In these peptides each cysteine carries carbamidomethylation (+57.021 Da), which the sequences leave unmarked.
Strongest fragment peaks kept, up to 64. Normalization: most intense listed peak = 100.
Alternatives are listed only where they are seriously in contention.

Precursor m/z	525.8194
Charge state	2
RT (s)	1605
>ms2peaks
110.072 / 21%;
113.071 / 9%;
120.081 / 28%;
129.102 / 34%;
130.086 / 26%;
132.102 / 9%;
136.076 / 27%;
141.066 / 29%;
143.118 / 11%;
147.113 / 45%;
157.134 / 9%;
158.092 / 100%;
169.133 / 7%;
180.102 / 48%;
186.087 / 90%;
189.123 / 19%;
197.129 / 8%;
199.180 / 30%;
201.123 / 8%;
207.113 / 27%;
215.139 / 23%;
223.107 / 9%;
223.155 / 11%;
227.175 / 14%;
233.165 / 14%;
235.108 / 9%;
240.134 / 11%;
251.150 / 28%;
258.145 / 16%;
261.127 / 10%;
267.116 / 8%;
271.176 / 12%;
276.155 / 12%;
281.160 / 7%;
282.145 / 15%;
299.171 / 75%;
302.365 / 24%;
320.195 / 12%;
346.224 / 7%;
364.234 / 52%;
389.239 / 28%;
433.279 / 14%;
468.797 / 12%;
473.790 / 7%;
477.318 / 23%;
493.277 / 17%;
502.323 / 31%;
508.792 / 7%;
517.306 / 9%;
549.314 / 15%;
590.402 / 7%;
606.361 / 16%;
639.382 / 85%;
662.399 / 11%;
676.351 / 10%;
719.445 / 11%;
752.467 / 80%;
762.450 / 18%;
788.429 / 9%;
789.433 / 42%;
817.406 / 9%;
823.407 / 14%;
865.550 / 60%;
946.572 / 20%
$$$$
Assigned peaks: 147.113 = y1 +K | 276.155 = y2 +E | 389.239 = y3 +L | 502.323 = y4 +I | 639.382 = y5 +H | 320.195 = y5^2 | 752.467 = y6 +I | 865.550 = y7 +L | 433.279 = y7^2 | 468.797 = y8^2 +A | 186.087 = b2 +NA | 299.171 = b3 +L | 549.314 = b5 +IH | 662.399 = b6 +I | 129.102 = y1-H2O | 130.086 = y1-NH3 | 258.145 = y2-H2O | 281.160 = b3-H2O | 282.145 = b3-NH3 | 158.092 = a2 | 271.176 = a3 | 517.306 = parent-NH3^2 | 199.180 = internal-LI-CO | 223.155 = internal-IH-CO | 227.175 = internal-LI | 251.150 = internal-IH | 364.234 = internal-LIH | 477.318 = internal-LIHI | 493.277 = internal-HILE | 110.072 = imm. H
Peptide candidates:
1. NALIHILEK	99%
Calculated mass: 1049.6233 Da; Error: +0.9 ppm; Intensity explained: 65%; Protein match: Dot/Icm T4SS effector MavL (mavL, A0AAN5PF29); Organism: Legionella pneumophila; Precursor neutral mass: 1049.624 Da

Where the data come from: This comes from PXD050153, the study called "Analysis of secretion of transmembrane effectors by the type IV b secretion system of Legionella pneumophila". Organism(s): Legionella pneumophila. Proteins were proteolysed with trypsin. Mass spectrometer Q Exactive, fragmentation HCD.